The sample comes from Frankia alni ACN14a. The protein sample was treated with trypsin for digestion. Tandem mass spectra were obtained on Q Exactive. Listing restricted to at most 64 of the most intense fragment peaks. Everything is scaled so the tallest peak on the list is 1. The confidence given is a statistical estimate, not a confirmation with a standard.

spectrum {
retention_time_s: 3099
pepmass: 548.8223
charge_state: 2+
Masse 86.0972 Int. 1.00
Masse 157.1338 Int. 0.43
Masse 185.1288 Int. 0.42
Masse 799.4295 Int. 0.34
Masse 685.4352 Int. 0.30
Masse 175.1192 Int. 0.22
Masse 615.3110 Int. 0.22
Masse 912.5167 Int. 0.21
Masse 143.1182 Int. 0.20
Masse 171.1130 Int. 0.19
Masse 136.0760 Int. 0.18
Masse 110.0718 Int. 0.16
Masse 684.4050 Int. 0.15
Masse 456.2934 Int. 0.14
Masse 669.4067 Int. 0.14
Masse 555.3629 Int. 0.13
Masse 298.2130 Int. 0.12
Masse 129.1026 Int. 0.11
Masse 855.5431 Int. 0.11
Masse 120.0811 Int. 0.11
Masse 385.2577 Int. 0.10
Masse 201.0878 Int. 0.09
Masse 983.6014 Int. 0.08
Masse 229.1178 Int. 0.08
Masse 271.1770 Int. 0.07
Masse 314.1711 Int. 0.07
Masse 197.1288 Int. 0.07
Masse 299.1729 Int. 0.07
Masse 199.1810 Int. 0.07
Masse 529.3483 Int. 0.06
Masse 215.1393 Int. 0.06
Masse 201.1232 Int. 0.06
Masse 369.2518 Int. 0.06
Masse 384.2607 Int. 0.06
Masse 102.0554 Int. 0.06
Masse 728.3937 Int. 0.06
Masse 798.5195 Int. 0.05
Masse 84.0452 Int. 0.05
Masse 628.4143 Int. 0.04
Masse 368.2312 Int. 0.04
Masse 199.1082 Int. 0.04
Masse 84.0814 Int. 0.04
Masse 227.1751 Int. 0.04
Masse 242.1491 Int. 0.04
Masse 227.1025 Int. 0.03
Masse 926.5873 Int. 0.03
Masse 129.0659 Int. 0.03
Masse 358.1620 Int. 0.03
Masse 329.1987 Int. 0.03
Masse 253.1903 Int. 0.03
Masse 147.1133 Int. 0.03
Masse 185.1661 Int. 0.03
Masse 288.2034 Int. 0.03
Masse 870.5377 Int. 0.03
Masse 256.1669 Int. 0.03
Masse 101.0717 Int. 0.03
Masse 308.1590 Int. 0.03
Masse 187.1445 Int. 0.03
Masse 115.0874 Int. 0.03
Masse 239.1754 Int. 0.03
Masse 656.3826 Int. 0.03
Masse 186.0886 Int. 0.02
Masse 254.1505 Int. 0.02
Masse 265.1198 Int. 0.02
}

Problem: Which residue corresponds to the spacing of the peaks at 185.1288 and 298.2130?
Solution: The distance between the peaks is 113.0842, which fits the residue mass of leucine or isoleucine (L/I), 113.0841.

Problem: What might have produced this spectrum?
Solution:
  ALLDEVAPLR | firm

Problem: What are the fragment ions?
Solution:
84.0452  imm(E-H2O)
86.0972  imm(L/I)
102.0554  imm(E)
157.1338  a2
175.1192  y1
185.1288  b2
199.1810  internal LL-CO
201.1232  internal LD-CO
227.1751  internal LL
229.1178  internal LD
271.1770  y2-NH3
288.2034  y2
298.2130  b3
358.1620  internal LDE
368.2312  y3-NH3
385.2577  y3
456.2934  y4
555.3629  y5
684.4050  y6
799.4295  y7
912.5167  y8
Likely co-fragmented peptide: LGAGLGVQLLR, 2+, precursor 548.85. Ions: b2 171.1130, b3 242.1491, b4 299.1729, y4 529.3483, y5 628.4143, y6 685.4352, y7 798.5195, y8 855.5431, y10 983.6014